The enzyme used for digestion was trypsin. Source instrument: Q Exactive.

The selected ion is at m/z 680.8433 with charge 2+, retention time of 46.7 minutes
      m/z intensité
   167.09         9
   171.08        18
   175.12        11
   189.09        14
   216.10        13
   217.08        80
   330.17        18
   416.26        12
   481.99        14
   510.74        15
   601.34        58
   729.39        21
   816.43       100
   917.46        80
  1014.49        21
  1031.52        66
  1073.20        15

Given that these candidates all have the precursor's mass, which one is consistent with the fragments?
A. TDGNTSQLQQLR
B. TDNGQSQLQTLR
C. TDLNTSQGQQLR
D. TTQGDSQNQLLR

C, which is TDLNTSQGQQLR.

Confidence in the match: 0.99
Fragment ions: 175.12 -> y1 +R; 416.26 -> y3 +QL; 601.34 -> y5 +GQ; 729.39 -> y6 +Q; 816.43 -> y7 +S; 1031.52 -> y9 +NT; 217.08 -> b2 +TD; 330.17 -> b3 +L; 1014.49 -> y9-NH3; 189.09 -> a2; 216.10 -> internal NT